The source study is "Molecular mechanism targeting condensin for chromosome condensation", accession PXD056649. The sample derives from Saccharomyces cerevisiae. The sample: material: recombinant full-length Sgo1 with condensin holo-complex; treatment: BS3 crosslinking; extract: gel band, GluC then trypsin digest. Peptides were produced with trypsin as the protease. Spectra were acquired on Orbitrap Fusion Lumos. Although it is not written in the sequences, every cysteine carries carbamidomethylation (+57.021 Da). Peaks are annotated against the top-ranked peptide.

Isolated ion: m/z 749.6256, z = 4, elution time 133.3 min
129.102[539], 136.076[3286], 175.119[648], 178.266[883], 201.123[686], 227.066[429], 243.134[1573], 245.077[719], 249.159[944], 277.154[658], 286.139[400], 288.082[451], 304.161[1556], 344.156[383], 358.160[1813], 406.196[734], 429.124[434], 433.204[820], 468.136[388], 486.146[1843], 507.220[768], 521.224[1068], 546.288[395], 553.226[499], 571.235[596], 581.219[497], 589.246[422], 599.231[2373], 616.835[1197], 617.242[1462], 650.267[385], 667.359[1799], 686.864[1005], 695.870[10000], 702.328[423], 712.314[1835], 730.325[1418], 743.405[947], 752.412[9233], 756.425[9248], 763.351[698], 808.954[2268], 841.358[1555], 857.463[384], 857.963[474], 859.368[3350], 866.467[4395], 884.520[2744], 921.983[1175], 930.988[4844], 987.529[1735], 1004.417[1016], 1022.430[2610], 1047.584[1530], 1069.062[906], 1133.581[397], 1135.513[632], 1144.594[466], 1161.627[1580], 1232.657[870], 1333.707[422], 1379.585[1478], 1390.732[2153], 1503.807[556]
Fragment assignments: y(1) +R = 175.119, y(2) +E = 304.161, y(3) +E = 433.204, y(4) +I = 546.288, y(6) +PL = 756.425, y(7) +K = 884.520, y(8) +Y = 1047.584, y(9) +N = 1161.627, y(10) +A = 1232.657, y(10)++ = 616.835, y(11) +T = 1333.707, y(11)++ = 667.359, y(12) +G = 1390.732, y(12)++ = 695.870, y(13) +I = 1503.807, y(13)++ = 752.412, y(14)++ +I = 808.954, y(15)++ +D = 866.467, y(16)++ +E = 930.988, y(17)++ +L = 987.529, y(18)++ +Y = 1069.062, y(19)++ +E = 1133.581, b(6) = 617.242, b(7) +L = 730.325, b(8) +E = 859.368, b(9) +Y = 1022.430, b(10) +L = 1135.513, b(12) +ED = 1379.585, y(9)-NH3 = 1144.594, y(12)-H2O++ = 686.864, y(13)-H2O++ = 743.405, y(15)-H2O++ = 857.463, y(16)-H2O++ = 921.983, b(4)-H2O = 429.124, b(5)-H2O = 486.146, b(6)-H2O = 599.231, b(7)-H2O = 712.314, b(8)-H2O = 841.358, b(9)-H2O = 1004.417, a(6) = 589.246, a(7) = 702.328, internal ED-H2O = 227.066, internal LE = 243.134, internal ED = 245.077, internal YL-CO = 249.159, internal YL = 277.154, internal DGL = 286.139, internal DDG = 288.082, internal GTAN = 344.156, internal LED = 358.160, internal LEY = 406.196, internal YLED = 521.224, imm Y = 136.076, y(15)-H2O++ M+1 = 857.963
Assignment: ESDDGLLEYLEDIIGTANYKPLIEER (confident, 98%)
Theoretical neutral mass: 2994.4710 Da | Bond coverage: 19 of 25 | Protein match: Structural maintenance of chromosomes protein 4 (SMC4, Q12267) | Residues: 318-343 | Organism: Saccharomyces cerevisiae | Neutral mass: 2994.473 Da | Stretches of unproven order: E1-L6, P21-L22